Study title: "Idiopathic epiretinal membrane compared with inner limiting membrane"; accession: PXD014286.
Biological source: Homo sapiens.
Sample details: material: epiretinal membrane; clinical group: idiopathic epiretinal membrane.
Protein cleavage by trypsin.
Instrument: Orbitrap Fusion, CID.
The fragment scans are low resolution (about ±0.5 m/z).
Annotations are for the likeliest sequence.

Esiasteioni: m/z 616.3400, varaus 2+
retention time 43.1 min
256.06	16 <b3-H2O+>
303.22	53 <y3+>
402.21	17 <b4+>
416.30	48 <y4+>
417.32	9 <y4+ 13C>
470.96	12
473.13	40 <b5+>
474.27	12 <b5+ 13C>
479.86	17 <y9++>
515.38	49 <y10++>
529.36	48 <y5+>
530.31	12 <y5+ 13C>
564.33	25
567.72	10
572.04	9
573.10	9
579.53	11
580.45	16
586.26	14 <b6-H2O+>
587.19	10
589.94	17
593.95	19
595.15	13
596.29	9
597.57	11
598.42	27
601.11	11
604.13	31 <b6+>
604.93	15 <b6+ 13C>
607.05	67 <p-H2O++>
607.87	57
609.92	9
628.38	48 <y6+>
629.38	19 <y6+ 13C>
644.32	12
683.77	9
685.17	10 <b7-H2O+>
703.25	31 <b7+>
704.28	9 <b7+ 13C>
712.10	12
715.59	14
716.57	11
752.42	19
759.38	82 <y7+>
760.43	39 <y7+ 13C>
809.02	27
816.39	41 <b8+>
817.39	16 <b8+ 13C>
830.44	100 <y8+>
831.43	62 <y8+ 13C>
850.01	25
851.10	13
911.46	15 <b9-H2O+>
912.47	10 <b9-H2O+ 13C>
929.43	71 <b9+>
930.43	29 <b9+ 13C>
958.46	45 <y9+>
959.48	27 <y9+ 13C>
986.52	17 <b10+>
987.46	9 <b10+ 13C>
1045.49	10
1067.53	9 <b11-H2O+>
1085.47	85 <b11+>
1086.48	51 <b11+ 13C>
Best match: DSAQAMVLLGVK [near certain]
Chemical formula: C53H94N14O17S; Error: +1.0 ppm; Intensity explained: 75%; Termini: one end was not made by the enzyme